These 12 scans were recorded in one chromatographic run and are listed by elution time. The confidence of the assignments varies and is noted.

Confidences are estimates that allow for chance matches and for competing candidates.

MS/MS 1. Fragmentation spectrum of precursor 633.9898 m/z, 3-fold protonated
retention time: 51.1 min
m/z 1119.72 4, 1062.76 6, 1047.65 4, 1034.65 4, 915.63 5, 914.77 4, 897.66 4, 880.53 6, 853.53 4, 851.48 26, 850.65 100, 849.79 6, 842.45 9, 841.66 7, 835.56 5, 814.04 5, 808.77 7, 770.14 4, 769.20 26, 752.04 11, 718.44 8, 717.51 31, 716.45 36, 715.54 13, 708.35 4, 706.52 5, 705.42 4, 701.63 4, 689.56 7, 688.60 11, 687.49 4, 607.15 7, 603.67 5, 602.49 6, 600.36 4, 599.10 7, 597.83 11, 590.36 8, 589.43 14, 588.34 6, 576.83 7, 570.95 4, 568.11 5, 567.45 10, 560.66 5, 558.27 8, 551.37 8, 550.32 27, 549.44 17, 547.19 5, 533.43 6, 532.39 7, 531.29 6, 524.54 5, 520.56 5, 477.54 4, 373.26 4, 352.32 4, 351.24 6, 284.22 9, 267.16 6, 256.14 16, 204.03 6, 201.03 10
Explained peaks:
835.56	y6
1047.65	y8 +PD
769.20	y12 2+
850.65	y13 2+ +Y
567.45	y13 3+
201.03	b2 +SI
550.32	b5 +YGE
853.53	b7 +RF
597.83	y9 2+ or b10 2+
551.37	b5 13C
Suggested sequence: SIYGERFPDENFK[Carbamidomethyl]LK, 60%; SIYGERFPDENFKLK[Carbamidomethyl], 10%
Localization is not certain.

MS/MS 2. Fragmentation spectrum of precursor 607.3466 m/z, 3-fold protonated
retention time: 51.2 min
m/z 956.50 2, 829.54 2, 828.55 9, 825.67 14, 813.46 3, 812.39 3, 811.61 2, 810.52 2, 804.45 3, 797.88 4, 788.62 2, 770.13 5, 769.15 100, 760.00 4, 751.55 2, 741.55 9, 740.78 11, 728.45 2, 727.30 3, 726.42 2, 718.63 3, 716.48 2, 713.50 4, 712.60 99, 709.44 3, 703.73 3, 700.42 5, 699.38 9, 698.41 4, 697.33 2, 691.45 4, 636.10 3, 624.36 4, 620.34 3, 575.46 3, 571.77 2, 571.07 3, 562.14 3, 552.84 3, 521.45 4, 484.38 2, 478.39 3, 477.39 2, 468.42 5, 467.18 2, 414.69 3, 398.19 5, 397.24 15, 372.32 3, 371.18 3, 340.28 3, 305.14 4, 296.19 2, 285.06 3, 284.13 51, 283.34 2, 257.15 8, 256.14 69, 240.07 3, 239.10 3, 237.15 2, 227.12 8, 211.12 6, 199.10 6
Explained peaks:
305.14	y3 +GTK
521.45	y5 +SE
620.34	y6 +V
691.45	y7 +A
828.55	y8 +H
956.50	y9 +K
571.07	y11 2+ +LA
712.60	y14 2+ +PGE
769.15	y15 2+ +L
825.67	y16 2+ +L
284.13	b2 +[Carbamidomethyl]-LL
397.24	b3 +L
256.14	a2
398.19	b3 13C
829.54	y8 13C
Suggested sequence: [Carbamidomethyl]-LLLPGELAKHAVSEGTK, 40%

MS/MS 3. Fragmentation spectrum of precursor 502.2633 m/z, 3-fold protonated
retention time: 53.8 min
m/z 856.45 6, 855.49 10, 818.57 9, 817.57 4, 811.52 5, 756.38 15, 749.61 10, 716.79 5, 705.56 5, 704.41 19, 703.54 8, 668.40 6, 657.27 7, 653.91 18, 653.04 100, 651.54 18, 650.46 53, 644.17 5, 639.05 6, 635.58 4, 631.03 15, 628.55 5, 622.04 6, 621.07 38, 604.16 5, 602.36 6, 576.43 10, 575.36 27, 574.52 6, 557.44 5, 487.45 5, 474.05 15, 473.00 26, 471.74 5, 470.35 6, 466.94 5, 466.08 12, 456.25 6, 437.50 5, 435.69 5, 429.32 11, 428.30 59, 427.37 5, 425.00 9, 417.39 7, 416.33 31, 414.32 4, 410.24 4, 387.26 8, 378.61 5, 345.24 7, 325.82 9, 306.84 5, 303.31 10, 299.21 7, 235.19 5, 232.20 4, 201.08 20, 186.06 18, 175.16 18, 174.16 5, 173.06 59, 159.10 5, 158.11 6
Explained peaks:
175.16	y1 +R
303.31	y2 +K
416.33	y3 +L
487.45	y4 +A
650.46	y5 +Y
325.82	y5 2+
749.61	y6 +V
425.00	y7 2+ +V
653.04	y11 2+
201.08	b2 +TV
657.27	b6
756.38	b7 +V
855.49	b8 +V
428.30	b8 2+
158.11	y1-NH3
470.35	y4-NH3
173.06	a2
417.39	y3 13C
651.54	y5 13C
856.45	b8 13C
Suggested sequence: TVTAM[Oxidation]DVVYALKR, carrying a sodium ion in place of a proton (+21.982 Da) at an undetermined site, 90%
Protein match: Histone H4 (JEQ12_000786, A0A836CVN3)

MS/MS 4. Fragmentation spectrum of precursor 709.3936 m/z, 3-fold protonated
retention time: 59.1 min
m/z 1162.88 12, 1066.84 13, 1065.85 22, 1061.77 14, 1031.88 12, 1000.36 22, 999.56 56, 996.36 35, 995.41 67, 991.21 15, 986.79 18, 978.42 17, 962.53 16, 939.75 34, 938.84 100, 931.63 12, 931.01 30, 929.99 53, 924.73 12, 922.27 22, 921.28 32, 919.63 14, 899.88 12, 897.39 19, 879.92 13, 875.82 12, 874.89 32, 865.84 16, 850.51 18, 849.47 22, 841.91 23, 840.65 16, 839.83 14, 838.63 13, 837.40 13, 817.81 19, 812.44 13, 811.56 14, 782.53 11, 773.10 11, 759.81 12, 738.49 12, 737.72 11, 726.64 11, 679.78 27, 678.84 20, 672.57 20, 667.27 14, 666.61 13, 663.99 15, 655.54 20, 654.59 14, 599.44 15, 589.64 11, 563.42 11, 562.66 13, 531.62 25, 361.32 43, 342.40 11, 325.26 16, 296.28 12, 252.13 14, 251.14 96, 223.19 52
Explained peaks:
672.57	y6
1065.85	y9 +EE[Cation:Na]L
782.53	y13 2+
874.89	y15 2+ +LA
938.84	y16 2+ +Q
995.41	y17 2+ +L
663.99	y17 3+
251.14	b2 +HL
1061.77	b9
531.62	b9 2+
654.59	y6-H2O
655.54	y6-NH3
919.63	y8-NH3
361.32	b3-H2O
223.19	a2
1066.84	y9 13C
Suggested sequence: HLQLAIRNDEELNKLLGK plus a sodium ion in place of a proton (+21.982 Da), site not determined, 40%

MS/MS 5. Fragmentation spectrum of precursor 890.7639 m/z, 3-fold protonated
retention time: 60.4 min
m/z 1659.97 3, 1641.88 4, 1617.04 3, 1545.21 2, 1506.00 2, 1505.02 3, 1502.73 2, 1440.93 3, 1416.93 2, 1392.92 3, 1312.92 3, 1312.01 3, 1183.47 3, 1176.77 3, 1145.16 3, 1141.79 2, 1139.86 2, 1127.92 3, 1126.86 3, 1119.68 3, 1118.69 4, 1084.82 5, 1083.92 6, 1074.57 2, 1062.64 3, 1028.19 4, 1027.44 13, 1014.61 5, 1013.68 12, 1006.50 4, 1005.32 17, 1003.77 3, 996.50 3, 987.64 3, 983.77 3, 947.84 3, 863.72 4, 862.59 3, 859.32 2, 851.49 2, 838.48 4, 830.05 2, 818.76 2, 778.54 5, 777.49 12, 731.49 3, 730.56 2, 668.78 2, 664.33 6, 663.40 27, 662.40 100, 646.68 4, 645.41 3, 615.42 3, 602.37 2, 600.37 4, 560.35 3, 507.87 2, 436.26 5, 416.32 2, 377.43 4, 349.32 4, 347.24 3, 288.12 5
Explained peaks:
436.26	y3 +NFR
662.40	y5 +PE
777.49	y6 +D
1013.68	y8 +HV
1126.86	y9 +L
1312.01	y10 +K[Carbamidomethyl]
862.59	y13 2+ +HC[Carbamidomethyl]D
983.77	y15 2+ +EL
1027.44	y16 2+ +S
1083.92	y17 2+ +L
1183.47	y19 2+ +AQ
377.43	b4
1005.32	b17 2+
645.41	y5-NH3
600.37	b6-H2O
663.40	y5 13C
778.54	y6 13C
1014.61	y8 13C
1312.92	y10 13C
Suggested sequence: GTFAQLSELHC[Carbamidomethyl]DK[Carbamidomethyl]LHVDPENFR, 35%; GTFAQLSELH[Carbamidomethyl]C[Carbamidomethyl]DKLHVDPENFR, 25%; GTFAQLSELHC[Carbamidomethyl]D[Carbamidomethyl]KLHVDPENFR, 10%
Localization is not certain.

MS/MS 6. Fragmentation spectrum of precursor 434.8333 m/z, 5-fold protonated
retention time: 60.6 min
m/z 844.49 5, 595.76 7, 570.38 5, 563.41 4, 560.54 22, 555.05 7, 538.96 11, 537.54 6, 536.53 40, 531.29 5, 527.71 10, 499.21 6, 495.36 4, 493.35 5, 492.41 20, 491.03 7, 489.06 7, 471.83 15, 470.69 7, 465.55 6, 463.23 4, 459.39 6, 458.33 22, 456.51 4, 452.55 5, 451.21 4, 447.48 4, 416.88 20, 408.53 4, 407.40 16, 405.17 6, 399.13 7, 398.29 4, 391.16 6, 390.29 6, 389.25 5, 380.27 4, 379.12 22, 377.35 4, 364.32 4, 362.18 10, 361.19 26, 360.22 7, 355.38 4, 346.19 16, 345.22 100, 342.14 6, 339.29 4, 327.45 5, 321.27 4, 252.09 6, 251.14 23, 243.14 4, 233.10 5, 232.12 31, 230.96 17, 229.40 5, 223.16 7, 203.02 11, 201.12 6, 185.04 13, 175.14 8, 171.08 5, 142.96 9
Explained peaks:
175.14	y1 +R
232.12	y2 +G
345.22	y3 +L
458.33	y4 +L
407.40	y7 2+ +LNK
536.53	y13 3+
560.54	y14 3+ +A
251.14	b2 +HL
379.12	b3 +Q
492.41	b4 +L
563.41	b5 +A
416.88	b7 2+ +IR
595.76	b10 2+ +NDE
361.19	b3-H2O
223.16	a2
380.27	b3 13C
459.39	y4 13C
493.35	b4 13C
Suggested sequence: HLQLAIRNDEELNKLLGR plus a calcium ion in place of two protons (+37.947 Da), site not determined, 90%

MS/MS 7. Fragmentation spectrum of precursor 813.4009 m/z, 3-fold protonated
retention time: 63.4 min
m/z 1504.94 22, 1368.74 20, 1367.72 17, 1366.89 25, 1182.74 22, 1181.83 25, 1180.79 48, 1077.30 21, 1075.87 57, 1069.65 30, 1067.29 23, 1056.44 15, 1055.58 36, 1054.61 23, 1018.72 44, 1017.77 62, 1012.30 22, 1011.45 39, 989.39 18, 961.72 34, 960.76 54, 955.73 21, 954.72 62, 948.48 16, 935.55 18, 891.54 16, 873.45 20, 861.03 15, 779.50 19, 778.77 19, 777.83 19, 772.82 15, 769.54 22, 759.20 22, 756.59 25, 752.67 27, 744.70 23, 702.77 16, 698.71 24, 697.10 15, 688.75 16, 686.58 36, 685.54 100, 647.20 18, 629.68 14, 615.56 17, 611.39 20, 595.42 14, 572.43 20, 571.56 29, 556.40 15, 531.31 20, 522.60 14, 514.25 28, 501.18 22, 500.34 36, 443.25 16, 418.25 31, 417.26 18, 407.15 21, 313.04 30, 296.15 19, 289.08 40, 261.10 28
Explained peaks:
500.34	y4
571.56	y5 +A
685.54	y6 +N
960.76	y8 +FQ
1017.77	y9 +G
1180.79	y10 +Y
1366.89	y12 +GE
752.67	y13 2+ +H
954.72	y16 2+ +FEK
1011.45	y17 2+ +L
1075.87	y18 2+ +E
289.08	b2 +NC[Propionamide]
418.25	b3 +E
531.31	b4 +L
935.55	b7 +FEK
514.25	b4-NH3
1054.61	b8-H2O
1055.58	b8-NH3
261.10	a2
779.50	a6
686.58	y6 13C
961.72	y8 13C
1018.72	y9 13C
1056.44	b8-NH3 13C
1181.83	y10 13C
1367.72	y12 13C
Suggested sequence: NC[Propionamide]ELFEKHGEYGFQNALIVR, 75%

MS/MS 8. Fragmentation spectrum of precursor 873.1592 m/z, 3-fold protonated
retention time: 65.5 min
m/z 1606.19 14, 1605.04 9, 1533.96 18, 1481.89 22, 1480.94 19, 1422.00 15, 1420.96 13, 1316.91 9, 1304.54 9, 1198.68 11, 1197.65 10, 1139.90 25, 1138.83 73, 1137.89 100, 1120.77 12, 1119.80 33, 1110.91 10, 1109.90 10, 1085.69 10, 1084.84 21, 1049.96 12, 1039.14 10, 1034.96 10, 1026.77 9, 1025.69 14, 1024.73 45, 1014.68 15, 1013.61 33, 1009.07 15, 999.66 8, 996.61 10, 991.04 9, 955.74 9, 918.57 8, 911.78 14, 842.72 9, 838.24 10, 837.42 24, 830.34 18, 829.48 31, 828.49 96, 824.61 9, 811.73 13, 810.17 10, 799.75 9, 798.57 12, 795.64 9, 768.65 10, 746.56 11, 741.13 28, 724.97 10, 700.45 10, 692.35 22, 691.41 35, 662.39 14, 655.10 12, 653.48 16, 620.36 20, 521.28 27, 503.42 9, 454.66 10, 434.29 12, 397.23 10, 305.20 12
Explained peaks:
305.20	y3 +GTK
434.29	y4 +E
521.28	y5 +S
620.36	y6 +V
691.41	y7 +A
828.49	y8 +H
1013.61	y9 +K[Carbamidomethyl]
1197.65	y11 +LA
1480.94	y14 +PGE
741.13	y14 2+
798.57	b7
1024.73	b9 +LL
1137.89	b10 +L
1420.96	b13 +PGE
1533.96	b14 +L
1605.04	b15 +A
999.66	b18 2+ +K[Carbamidomethyl]HA
655.10	y12-H2O 2+
1119.80	b10-H2O
829.48	y8 13C
1014.68	y9 13C
1025.69	b9 13C
1138.83	b10 13C
Suggested sequence: EIQTAVRLLLPGELAK[Carbamidomethyl]HAVSEGTK, 90%
Precursor error: -1.6 ppm | Explained intensity: 57% | Bond coverage: 12 of 23

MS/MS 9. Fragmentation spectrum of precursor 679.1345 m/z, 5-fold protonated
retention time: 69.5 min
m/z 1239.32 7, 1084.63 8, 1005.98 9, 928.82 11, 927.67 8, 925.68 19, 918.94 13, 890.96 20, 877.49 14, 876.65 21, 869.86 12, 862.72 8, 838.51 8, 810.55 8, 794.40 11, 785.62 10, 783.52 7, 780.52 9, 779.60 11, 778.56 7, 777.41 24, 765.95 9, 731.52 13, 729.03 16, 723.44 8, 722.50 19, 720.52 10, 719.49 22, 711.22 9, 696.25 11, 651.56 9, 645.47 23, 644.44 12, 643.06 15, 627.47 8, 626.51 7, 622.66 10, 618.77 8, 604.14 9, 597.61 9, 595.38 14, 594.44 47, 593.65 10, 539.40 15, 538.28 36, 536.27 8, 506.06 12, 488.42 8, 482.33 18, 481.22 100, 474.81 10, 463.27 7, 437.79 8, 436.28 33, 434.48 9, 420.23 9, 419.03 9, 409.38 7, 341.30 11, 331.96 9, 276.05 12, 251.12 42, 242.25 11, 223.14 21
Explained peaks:
436.28	y3 +NFR
331.96	y5 2+ +PE
777.41	y6 +D
876.65	y7 +V
918.94	y14 2+
838.51	y20 3+
890.96	y22 3+ +GT
251.12	b2 +HL
481.22	b4 +DD
594.44	b5 +L
722.50	b6 +K
779.60	b7 +G
644.44	y5-H2O
463.27	b4-H2O
223.14	a2
482.33	b4 13C
595.38	b5 13C
723.44	b6 13C
877.49	y7 13C
Suggested sequence: HLDDLKGTFAQLSELH[Carbamidomethyl]C[Carbamidomethyl]DKLHVDPENFR, 25%; HLDDLKGTFAQLSELHC[Carbamidomethyl]DK[Carbamidomethyl]LHVDPENFR, 25%; HLDDLKGTFAQLSELHC[Carbamidomethyl]DKLH[Carbamidomethyl]VDPENFR, 15%; HLDDLKGTFAQLSELHC[Carbamidomethyl]D[Carbamidomethyl]KLHVDPENFR, 10%
Localization is not certain.

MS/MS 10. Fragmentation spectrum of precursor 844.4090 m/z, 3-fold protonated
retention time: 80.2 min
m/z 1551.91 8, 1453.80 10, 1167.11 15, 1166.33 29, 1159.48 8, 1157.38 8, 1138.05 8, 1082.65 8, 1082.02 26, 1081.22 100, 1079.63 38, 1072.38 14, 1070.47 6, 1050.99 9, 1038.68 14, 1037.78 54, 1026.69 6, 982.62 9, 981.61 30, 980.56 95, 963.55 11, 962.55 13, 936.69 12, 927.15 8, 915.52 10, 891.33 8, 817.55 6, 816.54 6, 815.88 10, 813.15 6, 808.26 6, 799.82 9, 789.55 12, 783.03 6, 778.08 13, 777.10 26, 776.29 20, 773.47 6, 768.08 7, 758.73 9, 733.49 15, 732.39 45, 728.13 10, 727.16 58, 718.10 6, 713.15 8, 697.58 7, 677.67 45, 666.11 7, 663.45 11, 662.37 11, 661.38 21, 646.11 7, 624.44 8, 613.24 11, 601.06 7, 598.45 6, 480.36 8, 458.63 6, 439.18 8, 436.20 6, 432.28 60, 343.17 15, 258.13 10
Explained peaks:
432.28	y4
661.38	y6 +ND
732.39	y7 +A
980.56	y9 +FT
1079.63	y10 +V
915.52	y16 2+
1037.78	y18 2+ +PF
1081.22	y19 2+ +S
758.73	y20 3+ +I
1166.33	y21 2+ +G
258.13	b3 +SLG
613.24	b11 2+
677.67	b12 2+ +E
727.16	b13 2+ +V
1551.91	b14 +V
776.29	b14 2+
816.54	y8-NH3
718.10	b13-H2O 2+
927.15	b17-H2O 2+
962.55	y9-H2O or a9
662.37	y6 13C
733.49	y7 13C
981.61	y9 13C
Suggested sequence: SLGISPFHEYAEVVFTANDSGLR with a sodium ion in place of a proton (+21.982 Da); the site is not settled, 90%
Protein match: Transthyretin (TTR, P12303)

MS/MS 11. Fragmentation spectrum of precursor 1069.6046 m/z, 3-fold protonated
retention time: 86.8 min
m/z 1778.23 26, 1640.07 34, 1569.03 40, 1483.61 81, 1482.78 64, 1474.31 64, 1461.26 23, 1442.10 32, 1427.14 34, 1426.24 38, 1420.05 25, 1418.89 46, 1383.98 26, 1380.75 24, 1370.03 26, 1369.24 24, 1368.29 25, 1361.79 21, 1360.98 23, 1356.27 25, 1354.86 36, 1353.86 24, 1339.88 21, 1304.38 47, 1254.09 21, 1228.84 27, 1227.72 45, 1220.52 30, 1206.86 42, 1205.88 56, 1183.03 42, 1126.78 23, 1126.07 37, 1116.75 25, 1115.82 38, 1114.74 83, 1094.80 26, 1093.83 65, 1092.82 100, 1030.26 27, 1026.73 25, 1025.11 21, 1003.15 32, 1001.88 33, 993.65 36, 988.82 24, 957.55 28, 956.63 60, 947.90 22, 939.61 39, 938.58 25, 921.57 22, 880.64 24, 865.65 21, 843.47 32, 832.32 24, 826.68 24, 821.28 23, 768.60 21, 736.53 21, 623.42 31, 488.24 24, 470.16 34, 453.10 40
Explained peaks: no assignments
Suggested sequence: no confident match

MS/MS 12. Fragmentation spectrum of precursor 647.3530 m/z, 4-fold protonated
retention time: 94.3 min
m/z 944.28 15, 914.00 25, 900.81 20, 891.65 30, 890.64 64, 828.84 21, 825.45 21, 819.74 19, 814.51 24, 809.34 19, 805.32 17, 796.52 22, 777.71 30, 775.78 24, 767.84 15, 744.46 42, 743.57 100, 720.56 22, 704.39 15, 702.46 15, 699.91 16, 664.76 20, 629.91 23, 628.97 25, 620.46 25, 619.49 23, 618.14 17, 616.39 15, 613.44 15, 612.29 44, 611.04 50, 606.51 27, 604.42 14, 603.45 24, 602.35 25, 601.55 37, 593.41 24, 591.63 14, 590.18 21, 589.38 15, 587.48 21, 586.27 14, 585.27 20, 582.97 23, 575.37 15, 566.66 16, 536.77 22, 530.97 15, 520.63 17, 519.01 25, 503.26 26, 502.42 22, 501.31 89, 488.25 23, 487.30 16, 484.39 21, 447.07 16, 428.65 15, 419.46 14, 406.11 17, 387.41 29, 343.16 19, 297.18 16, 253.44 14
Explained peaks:
387.41	y3 +VIR
501.31	y4 +N
743.57	y6 +LE
890.64	y7 +F
484.39	b5
814.51	b7 +YE[Cation:Ca]
619.49	a6
502.42	y4 13C
744.46	y6 13C
891.65	y7 13C
Suggested sequence: ISGLIYEETRGVLKVFLENVIR plus a calcium ion in place of two protons (+37.947 Da), site not determined, 40%

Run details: The origin of the sample is Ovis aries. Experimental condition: strain: Ile-de-France; material: granulosa cells from preovulatory follicles; fraction: gel band 4. Cleaved with trypsin. Tandem mass spectra were obtained on LTQ Orbitrap Velos. Fragment masses are of low resolution, good to about 0.5 m/z.